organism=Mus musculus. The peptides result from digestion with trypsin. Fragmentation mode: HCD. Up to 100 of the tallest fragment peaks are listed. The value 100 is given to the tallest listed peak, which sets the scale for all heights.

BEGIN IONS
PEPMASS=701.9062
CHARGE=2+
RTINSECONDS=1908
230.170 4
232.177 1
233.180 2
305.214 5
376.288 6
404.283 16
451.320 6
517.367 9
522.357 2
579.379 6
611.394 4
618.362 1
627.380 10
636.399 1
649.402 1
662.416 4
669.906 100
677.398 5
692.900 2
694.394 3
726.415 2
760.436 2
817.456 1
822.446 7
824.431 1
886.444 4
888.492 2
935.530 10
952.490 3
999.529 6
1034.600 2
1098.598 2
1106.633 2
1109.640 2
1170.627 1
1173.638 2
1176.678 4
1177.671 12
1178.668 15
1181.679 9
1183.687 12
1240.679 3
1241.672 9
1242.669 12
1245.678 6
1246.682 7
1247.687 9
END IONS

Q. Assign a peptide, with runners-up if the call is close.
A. [TMTpro]-VIC[Carbamidomethyl]M[Oxidation]GAK[TMTpro], probability 99%

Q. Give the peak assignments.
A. whole tag (305.21) | a1 (376.29) | b1 (404.28) | y1 (451.32) | b2 (517.37) | y2 (522.36) | y3 (579.38) | a3 (649.40) | y4-CH4SO (662.42) | prec-CH4SO++ (669.91) | b3 (677.40) | prec-H2O++ (692.90) | y4 (726.42) | b4-CH4SO (760.44) | b5-CH4SO (817.46) | y5-CH4SO (822.45) | b4 (824.43) | y5 (886.44) | b6-CH4SO (888.49) | y6-CH4SO (935.53) | b6 (952.49) | y6 (999.53)

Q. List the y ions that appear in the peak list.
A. y1, y2, y3, y4, y5 and y6.

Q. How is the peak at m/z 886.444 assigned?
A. The m/z 886.444 peak is y5, meaning the last 5 residues (CMGAK), charge 1+.

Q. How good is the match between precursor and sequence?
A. Theoretical m/z = 701.9057, thus error = +0.7 ppm.

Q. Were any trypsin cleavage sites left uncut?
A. No missed sites.